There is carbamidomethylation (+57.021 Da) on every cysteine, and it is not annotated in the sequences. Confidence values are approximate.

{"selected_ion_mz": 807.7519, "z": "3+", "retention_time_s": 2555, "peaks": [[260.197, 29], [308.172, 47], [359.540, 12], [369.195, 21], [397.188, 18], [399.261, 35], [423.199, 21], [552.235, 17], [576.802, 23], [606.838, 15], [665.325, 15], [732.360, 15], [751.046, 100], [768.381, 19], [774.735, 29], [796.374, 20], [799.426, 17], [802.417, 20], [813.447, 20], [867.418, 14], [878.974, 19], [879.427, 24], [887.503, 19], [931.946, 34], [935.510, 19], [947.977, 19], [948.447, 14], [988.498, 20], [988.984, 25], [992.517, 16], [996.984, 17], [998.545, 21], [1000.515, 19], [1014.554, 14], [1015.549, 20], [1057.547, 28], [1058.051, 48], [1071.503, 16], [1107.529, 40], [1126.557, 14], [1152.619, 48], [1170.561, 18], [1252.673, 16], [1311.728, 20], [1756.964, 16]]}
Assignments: 260.197 (y2 +LK); 887.503 (y7); 1015.549 (y8 +Q); 1152.619 (y9 +H); 576.802 (y9^2+); 813.447 (y13^2+); 878.974 (y14^2+ +M); 935.510 (y15^2+ +L); 1057.547 (y17^2+ +DE); 751.046 (y18^3+ +H); 308.172 (b3 +VAH); 423.199 (b4 +D); 552.235 (b5 +E); 665.325 (b6 +L); 796.374 (b7 +M); 1071.503 (b9 +FQ); 1170.561 (b10 +V); 867.418 (b15^2+); 931.946 (b16^2+ +E); 988.498 (b17^2+ +L); 799.426 (y6-17); 998.545 (y8-17); 1058.051 (y17^2+ isotope)
Ranking:
1. VAHDELMFQVVHQAQELWLK, very strong
PTMs: none
Formula: C111H169N29O30S
Calculated mass: 2420.2311 Da
Mass error: +1.1 ppm
Share of listed intensity explained: 59%
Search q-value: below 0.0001
Measured neutral mass: 2420.234 Da
Residues the ladder does not order: V1-A2, F8-Q9, A14-Q15, L19-K20

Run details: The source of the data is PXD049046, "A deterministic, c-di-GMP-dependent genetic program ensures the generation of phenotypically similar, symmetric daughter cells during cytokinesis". Species of origin: Myxococcus xanthus. The sample: material: cells; treatment: biotin 100 µM and cephalexin 35 µg/ml; time: 4 h; medium: 1% CTT liquid medium; extract: streptavidin enrichment of biotinylated proteins, on-bead tryptic digest. Digestion was done with trypsin. The spectra come from Orbitrap Exploris 480, and fragmentation was by HCD.